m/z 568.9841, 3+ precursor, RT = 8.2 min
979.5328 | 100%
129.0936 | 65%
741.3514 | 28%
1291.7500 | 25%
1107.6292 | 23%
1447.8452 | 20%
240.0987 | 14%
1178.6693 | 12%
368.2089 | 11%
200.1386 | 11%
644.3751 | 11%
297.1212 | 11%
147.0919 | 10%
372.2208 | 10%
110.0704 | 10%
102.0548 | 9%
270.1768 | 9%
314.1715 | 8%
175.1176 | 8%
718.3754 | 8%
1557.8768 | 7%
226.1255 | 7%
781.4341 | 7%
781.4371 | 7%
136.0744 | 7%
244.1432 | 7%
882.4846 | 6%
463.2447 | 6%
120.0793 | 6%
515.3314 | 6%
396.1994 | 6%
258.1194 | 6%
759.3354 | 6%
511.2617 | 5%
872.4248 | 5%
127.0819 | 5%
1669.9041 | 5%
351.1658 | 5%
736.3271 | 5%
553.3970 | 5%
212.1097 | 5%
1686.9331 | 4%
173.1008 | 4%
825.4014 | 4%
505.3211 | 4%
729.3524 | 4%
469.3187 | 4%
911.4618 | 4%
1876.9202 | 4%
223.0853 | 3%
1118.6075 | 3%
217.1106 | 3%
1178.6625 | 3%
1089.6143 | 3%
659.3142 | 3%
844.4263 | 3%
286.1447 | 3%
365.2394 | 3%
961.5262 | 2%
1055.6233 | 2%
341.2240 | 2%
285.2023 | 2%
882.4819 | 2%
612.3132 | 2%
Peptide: EQGVLAKPTHENIIR
Estimated confidence: firm, 99%
Molecular formula: C74H125N23O23; Monoisotopic mass: 1703.9319 Da; Mass error: -0.8 ppm; Bond coverage: 10 of 14; Measured neutral mass: 1703.930 Da; Stretches of unproven order: E1-Q2, G3-V4, N12-I14
Matched peaks: 979.5328 (y8); 1291.7500 (y11); 1107.6292 (y9); 1447.8452 (y13); 240.0987 (b2-H2O); 200.1386 (int AK); 644.3751 (y5); 297.1212 (b3-H2O); 110.0704 (imm(H)); 102.0548 (a1); 175.1176 (y1); 1557.8768 (y14-H2O); 781.4341 (y6); 515.3314 (y4); 1178.6625 (y10); 1089.6143 (y9-H2O); 961.5262 (y8-H2O); 882.4819 (y7)

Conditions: The protease here was trypsin.